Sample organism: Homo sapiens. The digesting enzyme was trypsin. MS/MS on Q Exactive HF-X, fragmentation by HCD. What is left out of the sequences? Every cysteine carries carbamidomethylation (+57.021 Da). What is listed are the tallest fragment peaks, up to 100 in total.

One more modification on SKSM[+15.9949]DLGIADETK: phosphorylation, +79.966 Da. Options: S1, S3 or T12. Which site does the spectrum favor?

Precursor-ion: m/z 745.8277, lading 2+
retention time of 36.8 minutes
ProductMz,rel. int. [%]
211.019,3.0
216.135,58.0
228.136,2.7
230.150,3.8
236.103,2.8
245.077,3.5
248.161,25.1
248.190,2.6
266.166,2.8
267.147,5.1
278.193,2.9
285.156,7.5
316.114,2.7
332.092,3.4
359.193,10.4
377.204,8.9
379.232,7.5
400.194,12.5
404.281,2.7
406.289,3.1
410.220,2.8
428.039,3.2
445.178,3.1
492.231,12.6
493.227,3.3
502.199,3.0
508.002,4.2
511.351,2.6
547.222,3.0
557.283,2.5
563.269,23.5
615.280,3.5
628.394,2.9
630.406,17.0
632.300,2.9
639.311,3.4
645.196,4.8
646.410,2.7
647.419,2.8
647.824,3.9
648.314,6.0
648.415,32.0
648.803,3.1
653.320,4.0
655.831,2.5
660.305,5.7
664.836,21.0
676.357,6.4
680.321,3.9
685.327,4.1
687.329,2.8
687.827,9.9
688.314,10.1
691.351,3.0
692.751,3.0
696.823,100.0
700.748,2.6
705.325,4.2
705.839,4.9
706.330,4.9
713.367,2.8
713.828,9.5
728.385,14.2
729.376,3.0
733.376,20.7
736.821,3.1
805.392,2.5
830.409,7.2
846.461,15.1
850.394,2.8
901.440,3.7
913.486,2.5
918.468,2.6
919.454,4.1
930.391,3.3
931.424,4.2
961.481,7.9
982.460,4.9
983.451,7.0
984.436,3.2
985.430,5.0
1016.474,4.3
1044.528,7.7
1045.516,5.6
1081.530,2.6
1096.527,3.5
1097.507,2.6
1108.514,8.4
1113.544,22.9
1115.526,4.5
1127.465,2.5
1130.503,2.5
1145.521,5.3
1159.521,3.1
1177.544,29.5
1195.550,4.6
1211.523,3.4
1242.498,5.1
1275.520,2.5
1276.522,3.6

b2+ at 216.135 and y11+ at 1275.520 will fit S3 but will not fit S1. Evidence: y2+ at 248.161, y5+ at 563.269 and y7+ at 733.376. Fits S3. Does not fit T12. The position is S3, as in SKS[+79.9663]M[+15.9949]DLGIADETK.

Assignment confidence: 0.95
Other possibilities: S[+79.9663]KSM[+15.9949]DLGIADETK 0.05
Fragment assignments (first sequence):
mz,ion
248.161,y2+
377.204,y3+
492.231,y4+
563.269,y5+
676.357,y6+
733.376,y7+
846.461,y8+
961.481,y9+
1108.514,y10+
1275.520,y11+
216.135,b2+
645.196,b5+
230.150,y2-H2O+
359.193,y3-H2O+
1044.528,y10-CH4SO+
1177.544,y11-H3PO4+
1211.523,y11-CH4SO+
653.320,y12-H3PO4++
285.156,b3-H3PO4+
547.222,b5-H3PO4+
660.305,b6-H3PO4+
830.409,b8-H3PO4+
901.440,b9-H3PO4+
1016.474,b10-H3PO4+
1145.521,b11-H3PO4+
713.828,precursor-CH4SO++
736.821,precursor-H2O++
316.114,internal ADE
1276.522,y11+ M+1